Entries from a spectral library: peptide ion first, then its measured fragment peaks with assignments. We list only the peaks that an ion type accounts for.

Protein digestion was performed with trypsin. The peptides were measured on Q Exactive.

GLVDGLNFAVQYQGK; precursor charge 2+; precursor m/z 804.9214
101.071	32	imm(Q)
120.081	43	imm(F)
129.103	28	y1-H2O
136.076	100	imm(Y)
143.118	78	a2
171.113	74	b2
204.134	32	y2
495.258	49	y4
623.315	45	y5
793.422	47	y7
940.493	34	y8
1054.534	44	y9
1339.666	28	y12
Confidence in the match: very strong

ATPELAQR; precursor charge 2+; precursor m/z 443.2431
145.097	35	a2
155.081	9	b2-H2O
173.092	32	b2
175.119	29	y1
286.151	8	y2-NH3
340.188	8	internal PEL
357.201	74	y6^2
374.215	32	y3
487.299	100	y4
598.333	9	y5-H2O
616.342	88	y5
713.395	84	y6
Confidence in the match: very strong